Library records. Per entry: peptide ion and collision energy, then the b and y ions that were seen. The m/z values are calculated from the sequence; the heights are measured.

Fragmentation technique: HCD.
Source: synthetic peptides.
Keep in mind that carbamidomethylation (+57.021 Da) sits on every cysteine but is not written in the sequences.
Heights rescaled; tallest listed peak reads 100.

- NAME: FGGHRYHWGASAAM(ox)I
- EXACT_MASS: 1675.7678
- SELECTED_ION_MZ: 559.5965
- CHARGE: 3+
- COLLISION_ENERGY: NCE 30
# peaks
132.102 : 15% (y1)
279.137 : 8% (y2)
428.204 : 5% (b7^2+)
521.244 : 7% (b8^2+)
549.754 : 8% (b9^2+)
585.273 : 13% (b10^2+)
628.789 : 19% (b11^2+)
664.308 : 52% (b12^2+)
699.826 : 100% (b13^2+)
773.344 : 22% (b14^2+)
855.401 : 8% (b7)

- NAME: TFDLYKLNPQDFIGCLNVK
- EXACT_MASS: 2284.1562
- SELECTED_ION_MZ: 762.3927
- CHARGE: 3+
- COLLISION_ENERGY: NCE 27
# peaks
147.113 : 24% (y1)
249.123 : 52% (b2)
360.224 : 15% (y3)
364.150 : 73% (b3)
633.339 : 21% (y5)
645.829 : 51% (y11^2+)
668.333 : 27% (b11^2+)
690.360 : 100% (y6)
803.444 : 51% (y7)
823.440 : 17% (y14^2+)
904.972 : 24% (y15^2+)
950.513 : 33% (y8)
961.514 : 33% (y16^2+)
995.520 : 45% (b8)
1019.027 : 70% (y17^2+)
1020.498 : 18% (b17^2+)
1065.540 : 39% (y9)
1290.651 : 30% (y11)

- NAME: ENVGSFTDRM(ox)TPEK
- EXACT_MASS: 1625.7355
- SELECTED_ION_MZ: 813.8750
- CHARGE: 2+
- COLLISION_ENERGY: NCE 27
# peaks
147.113 : 28% (y1)
244.093 : 80% (b2)
276.155 : 3% (y2)
343.161 : 15% (b3)
373.208 : 100% (y3)
400.183 : 5% (b4)
474.256 : 13% (y4)
570.771 : 3% (y9^2+)
614.287 : 10% (y10^2+)
634.283 : 3% (b6)
642.798 : 36% (y11^2+)
692.332 : 52% (y12^2+)
740.822 : 19% (b13^2+)
749.354 : 45% (y13^2+)
777.392 : 50% (y6)
850.358 : 16% (b8)
892.419 : 12% (y7)
993.467 : 25% (y8)
1006.459 : 5% (b9)
1140.535 : 15% (y9)
1153.494 : 4% (b10)
1227.567 : 21% (y10)
1254.542 : 57% (b11)
1284.589 : 54% (y11)
1383.657 : 5% (y12)
1480.637 : 17% (b13)

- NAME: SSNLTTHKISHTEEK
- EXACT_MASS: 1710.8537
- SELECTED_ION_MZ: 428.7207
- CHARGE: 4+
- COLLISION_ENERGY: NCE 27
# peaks
147.113 : 31% (y1)
175.071 : 37% (b2)
203.103 : 5% (y3^2+)
276.155 : 18% (y2)
289.114 : 5% (b3)
365.672 : 7% (y6^2+)
405.198 : 7% (y3)
437.561 : 26% (y11^3+)
475.256 : 44% (y12^3+)
486.261 : 7% (y8^2+)
506.246 : 15% (y4)
513.271 : 54% (y13^3+)
542.281 : 56% (y14^3+)
554.791 : 18% (y9^2+)
605.315 : 27% (y10^2+)
643.305 : 7% (y5)
655.839 : 100% (y11^2+)
712.381 : 28% (y12^2+)
730.337 : 8% (y6)
843.421 : 8% (y7)
971.516 : 11% (y8)

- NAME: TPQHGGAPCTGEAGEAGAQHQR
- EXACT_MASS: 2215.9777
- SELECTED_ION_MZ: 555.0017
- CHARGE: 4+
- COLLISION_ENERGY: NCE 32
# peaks
175.119 : 15% (y1)
199.108 : 12% (b2)
303.178 : 20% (y2)
325.156 : 10% (b7^2+)
348.680 : 14% (y6^2+)
373.683 : 30% (b8^2+)
384.199 : 27% (y7^2+)
440.236 : 24% (y3)
448.720 : 16% (y8^2+)
453.698 : 16% (b9^2+)
464.225 : 8% (b4)
477.231 : 43% (y9^2+)
512.750 : 86% (y10^2+)
523.567 : 88% (y15^3+)
532.733 : 8% (b11^2+)
547.246 : 13% (y16^3+)
568.295 : 27% (y4)
577.271 : 33% (y11^2+)
578.268 : 24% (b6)
597.254 : 18% (b12^2+)
605.782 : 69% (y12^2+)
639.332 : 10% (y5)
649.305 : 100% (b7)
656.305 : 79% (y13^2+)
696.354 : 45% (y6)
736.321 : 20% (y14^2+)
767.391 : 36% (y7)
784.847 : 10% (y15^2+)
896.433 : 11% (y8)
906.389 : 12% (b9)
953.455 : 16% (y9)
1024.492 : 10% (y10)

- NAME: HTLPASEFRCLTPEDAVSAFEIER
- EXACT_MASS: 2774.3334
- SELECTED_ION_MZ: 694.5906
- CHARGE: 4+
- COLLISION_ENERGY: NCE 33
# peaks
175.119 : 18% (y1)
239.114 : 34% (b2)
352.198 : 14% (b3)
417.246 : 15% (y3)
520.288 : 8% (b5)
546.288 : 24% (y4)
656.827 : 21% (b11^2+)
693.357 : 61% (y5)
707.351 : 66% (b12^2+)
764.394 : 36% (y6)
851.426 : 100% (y7)
868.912 : 10% (y15^2+)
877.912 : 40% (b15^2+)
913.431 : 34% (b16^2+)
950.494 : 19% (y8)

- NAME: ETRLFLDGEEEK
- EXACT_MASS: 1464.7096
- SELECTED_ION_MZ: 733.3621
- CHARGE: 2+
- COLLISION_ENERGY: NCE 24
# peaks
147.113 : 21% (y1)
276.155 : 25% (y2)
387.199 : 5% (b3)
405.198 : 4% (y3)
591.262 : 57% (y5)
668.841 : 100% (y11^2+)
706.289 : 6% (y6)
760.435 : 10% (b6)
875.462 : 54% (b7)
1061.526 : 18% (b9)
1190.569 : 30% (b10)
1319.611 : 23% (b11)